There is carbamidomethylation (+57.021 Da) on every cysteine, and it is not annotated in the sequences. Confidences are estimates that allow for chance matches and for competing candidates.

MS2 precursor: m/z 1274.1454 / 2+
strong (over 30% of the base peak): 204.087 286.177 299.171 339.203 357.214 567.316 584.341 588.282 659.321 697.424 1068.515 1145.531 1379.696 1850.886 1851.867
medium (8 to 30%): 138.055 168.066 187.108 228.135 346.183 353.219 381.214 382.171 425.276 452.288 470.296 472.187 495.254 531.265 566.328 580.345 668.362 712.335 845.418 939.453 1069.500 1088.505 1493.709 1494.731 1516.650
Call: SVVAINLPMENPTIENIAEMFSK
Confidence: 0.99
Also possible: none found
Mods: none; Molecular formula: C112H183N27O36S2; Theoretical neutral mass: 2546.2760 Da; Precursor mass error: +0.1 ppm; Share of listed intensity explained: 60%; Bond coverage: 11 of 22; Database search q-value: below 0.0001; Precursor neutral mass: 2546.276 Da
Peak identities: 381.214 [y3], 712.335 [y6], 939.453 [y8], 1068.515 [y9], 1379.696 [y12], 1850.886 [y16], 187.108 [b2], 286.177 [b3], 357.214 [b4], 470.296 [b5], 584.341 [b6], 697.424 [b7], 339.203 [b4-H2O], 452.288 [b5-H2O], 566.328 [b6-H2O], 567.316 [b6-NH3], 228.135 [internal IN], 299.171 [internal AIN], 472.187 [internal PMEN], 668.362 [internal PTIENI]

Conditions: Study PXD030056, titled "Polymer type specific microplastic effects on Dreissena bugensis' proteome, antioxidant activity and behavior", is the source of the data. The material is from Dreissena rostriformis bugensis. Recorded for this sample: material: digestive gland. Digested with trypsin. Mass spectrometer: Q Exactive HF-X.